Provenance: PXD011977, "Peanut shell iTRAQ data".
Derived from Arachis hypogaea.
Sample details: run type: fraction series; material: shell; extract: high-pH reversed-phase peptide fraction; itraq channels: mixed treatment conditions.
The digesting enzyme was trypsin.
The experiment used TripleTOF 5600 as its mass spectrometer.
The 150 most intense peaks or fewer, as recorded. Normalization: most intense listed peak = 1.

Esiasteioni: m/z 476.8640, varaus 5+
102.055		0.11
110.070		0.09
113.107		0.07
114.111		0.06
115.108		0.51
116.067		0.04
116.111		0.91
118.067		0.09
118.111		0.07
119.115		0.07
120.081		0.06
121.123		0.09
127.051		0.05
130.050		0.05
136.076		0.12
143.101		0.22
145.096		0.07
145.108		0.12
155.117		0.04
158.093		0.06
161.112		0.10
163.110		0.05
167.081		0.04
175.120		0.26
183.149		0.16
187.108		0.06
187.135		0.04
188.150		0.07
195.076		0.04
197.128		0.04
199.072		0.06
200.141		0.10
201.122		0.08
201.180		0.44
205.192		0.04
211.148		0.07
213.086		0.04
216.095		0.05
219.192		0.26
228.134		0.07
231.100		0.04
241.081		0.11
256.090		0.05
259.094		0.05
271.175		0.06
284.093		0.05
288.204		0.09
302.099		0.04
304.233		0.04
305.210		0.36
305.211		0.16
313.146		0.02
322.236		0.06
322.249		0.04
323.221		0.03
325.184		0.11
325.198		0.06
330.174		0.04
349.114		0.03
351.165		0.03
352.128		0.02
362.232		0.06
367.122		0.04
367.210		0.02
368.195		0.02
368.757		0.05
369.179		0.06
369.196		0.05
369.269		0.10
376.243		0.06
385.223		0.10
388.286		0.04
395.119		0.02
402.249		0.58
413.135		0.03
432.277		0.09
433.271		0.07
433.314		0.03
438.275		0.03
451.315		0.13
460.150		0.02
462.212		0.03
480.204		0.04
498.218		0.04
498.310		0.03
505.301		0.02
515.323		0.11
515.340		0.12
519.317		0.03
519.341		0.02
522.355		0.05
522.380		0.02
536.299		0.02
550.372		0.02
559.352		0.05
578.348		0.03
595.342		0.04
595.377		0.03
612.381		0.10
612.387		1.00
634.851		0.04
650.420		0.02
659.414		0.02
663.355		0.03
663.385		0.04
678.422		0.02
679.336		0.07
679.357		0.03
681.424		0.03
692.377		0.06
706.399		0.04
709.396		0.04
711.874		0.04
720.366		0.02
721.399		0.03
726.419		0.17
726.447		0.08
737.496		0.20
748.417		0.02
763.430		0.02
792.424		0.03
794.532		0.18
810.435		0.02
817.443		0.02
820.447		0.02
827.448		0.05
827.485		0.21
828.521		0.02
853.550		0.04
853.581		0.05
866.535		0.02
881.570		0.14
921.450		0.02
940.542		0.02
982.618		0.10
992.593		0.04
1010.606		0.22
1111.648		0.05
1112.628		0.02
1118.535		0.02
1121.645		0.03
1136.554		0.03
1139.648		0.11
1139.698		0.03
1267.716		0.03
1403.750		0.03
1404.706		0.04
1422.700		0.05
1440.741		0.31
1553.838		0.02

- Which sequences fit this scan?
  #1 (itraq8)-K(itraq8)GSEEEGDITNPINLR | 98%

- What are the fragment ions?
  y1 at 175.120; y2 at 288.204; y3 at 402.249; y4 at 515.323; y5 at 612.381; y6 at 726.419; y7 at 827.485; y8 at 940.542; b2 at 794.532; b3 at 881.570; b4 at 1010.606; b5 at 1139.648; b6 2+ at 634.851; b7 2+ at 663.355; b8 at 1440.741; b9 at 1553.838; y1-NH3 at 158.093; y2-NH3 at 271.175; y3-NH3 at 385.223; y4-NH3 at 498.310; y6-NH3 at 709.396; y7-NH3 at 810.435; b3-H2O 2+ at 432.277; b4-H2O at 992.593; b5-H2O at 1121.645; b8-H2O 2+ at 711.874; a3 at 853.581; a4 at 982.618; a5 at 1111.648; internal-EGD at 302.099; internal-NPI at 325.184; immonium E at 102.055; whole tag at 305.211; tag reporter at 113.107; tag reporter at 114.111; tag reporter at 115.108; tag reporter at 116.111; tag reporter at 118.111; tag reporter at 119.115

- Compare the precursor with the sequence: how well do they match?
  The theoretical m/z is 476.8644, which gives an error of -0.8 ppm.